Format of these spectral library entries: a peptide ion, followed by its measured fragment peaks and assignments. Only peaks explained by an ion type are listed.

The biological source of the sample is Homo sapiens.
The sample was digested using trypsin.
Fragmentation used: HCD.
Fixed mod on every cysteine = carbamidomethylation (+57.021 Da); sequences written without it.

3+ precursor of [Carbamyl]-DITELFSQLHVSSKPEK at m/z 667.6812
120.081;276 <imm. F>,
129.102;244 <y1-H2O+>,
131.045;130 <a1+>,
147.113;233 <y1+>,
159.040;139 <b1+>,
197.129;176 <internal IT-H2O>,
203.103;191 <internal TE-CO>,
213.087;102 <internal TE-H2O>,
215.139;181 <internal IT>,
216.098;138 <internal SQ>,
227.103;286 <internal PE>,
231.097;530 <internal TE>,
233.165;156 <internal LF-CO>,
237.135;111 <internal HV>,
243.133;160 <internal EL>,
244.129;92 <a2+>,
261.160;132 <internal LF>,
272.124;418 <b2+>,
326.171;132 <internal ITE-H2O>,
344.182;249 <internal ITE>,
355.161;621 <b3-H2O+>,
355.196;131 <y3-H2O+>,
373.174;220 <b3+>,
373.208;999 <y3+>,
466.243;94 <internal SQLH>,
484.204;350 <b4-H2O+>,
620.338;395 <y11++>,
675.367;444 <y6+>,
693.872;593 <y12++>,
750.415;336 <y13++>,
774.438;345 <y7+>,
814.942;123 <y14++>,
865.461;258 <y15++>,
911.494;445 <y8+>,
1024.574;200 <y9+>,
1239.670;150 <y11+>,
1240.674;154 <y11+ isotope>
Reliability: 0.99

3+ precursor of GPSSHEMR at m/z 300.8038
102.055;88 <imm. E>,
110.071;475 <imm. H>,
112.087;121 <imm. R-NH3>,
127.087;622 <a2+>,
147.076;119 <internal SS-CO>,
155.081;138 <b2+>,
158.092;87 <y1-NH3+>,
175.071;82 <internal SS>,
175.119;386 <y1+>,
225.097;56 <internal SH>,
267.108;46 <internal HE>,
281.797;439 <y7+++>,
286.633;999 <y4++>,
294.118;56 <internal SSH-H2O>,
306.159;335 <y2+>,
312.129;57 <internal SSH>,
321.144;103 <y5-H2O++>,
330.150;327 <y5++>,
364.661;175 <y6-H2O++>,
373.665;703 <y6++>,
417.191;49 <y3-H2O+>,
422.192;42 <y7++>,
435.201;493 <y3+>,
441.174;43 <internal SSHE>,
572.261;219 <y4+>,
659.290;62 <y5+>,
746.320;65 <y6+>
Reliability: 0.99

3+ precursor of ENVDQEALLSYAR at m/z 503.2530
102.055;327 <a1+>,
136.075;407 <imm. Y>,
158.092;75 <y1-NH3+>,
173.129;209 <internal LS-CO>,
175.119;408 <y1+>,
183.112;93 <internal LS-H2O>,
201.123;192 <internal LS>,
226.082;77 <b2-H2O+>,
244.093;134 <b2+>,
246.154;89 <y2+>,
258.107;45 <internal QE>,
325.149;95 <b3-H2O+>,
329.143;43 <internal NVD>,
373.133;74 <internal DQE>,
409.218;234 <y3+>,
440.174;42 <b4-H2O+>,
444.170;43 <internal DQEA>,
496.250;999 <y4+>,
586.242;80 <b5+>,
609.337;953 <y5+>,
697.275;101 <b6-H2O+>,
698.255;60 <b6-NH3+>,
715.280;146 <b6+>,
722.420;375 <y6+>,
769.293;80 <b7-NH3+>,
786.315;139 <b7+>
Reliability: 0.99

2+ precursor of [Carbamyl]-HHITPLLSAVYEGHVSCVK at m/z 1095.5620
129.102;55 <y1-H2O+>,
153.077;55 <a1+>,
181.072;89 <b1+>,
223.155;181 <internal HI-CO>,
251.150;196 <internal HI>,
290.136;59 <a2+>,
318.131;999 <b2+>,
334.187;105 <internal HIT-H2O>,
352.198;121 <internal HIT>,
403.222;64 <a3+>,
406.213;57 <y3+>,
431.214;312 <b3+>,
493.243;270 <y4+>,
514.253;69 <b4-H2O+>,
532.260;168 <b4+>,
581.369;77 <internal PLLSAV>,
592.313;156 <y5+>,
729.371;145 <y6+>,
786.393;351 <y7+>,
915.435;139 <y8+>,
1078.500;287 <y9+>,
1335.638;212 <y12+>,
1448.721;129 <y13+>,
1658.858;582 <y15+>,
1759.904;287 <y16+>,
1872.981;165 <y17+>
Reliability: 0.99

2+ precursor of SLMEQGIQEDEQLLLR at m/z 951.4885
101.071;62 <imm. Q>,
104.053;236 <imm. M>,
173.128;286 <a2+>,
175.119;328 <y1+>,
201.123;509 <b2+>,
233.094;68 <internal ME-CO>,
240.096;85 <internal EQ-H2O>,
258.108;151 <internal EQ>,
261.090;418 <internal ME>,
288.203;313 <y2+>,
299.170;93 <internal QGI>,
332.162;202 <b3+>,
389.148;231 <internal MEQ>,
401.286;329 <y3+>,
433.208;69 <a4+>,
443.194;79 <b4-H2O+>,
461.206;184 <b4+>,
514.371;147 <y4+>,
642.429;193 <y5+>,
646.287;144 <b6+>,
712.382;139 <y12-H2O++>,
712.871;99 <y12-NH3++>,
721.382;115 <y12++>,
731.371;62 <a7+>,
759.368;74 <b7+>,
771.470;246 <y6+>,
886.500;324 <y7+>,
942.970;63 <parent-NH3++>,
1015.542;505 <y8+>,
1125.584;158 <y9-H2O+>,
1126.574;205 <y9-NH3+>,
1143.599;999 <y9+>,
1256.683;257 <y10+>,
1296.673;63 <y11-NH3+>,
1313.704;835 <y11+>,
1441.753;205 <y12+>,
1570.812;118 <y13+>
Reliability: 0.99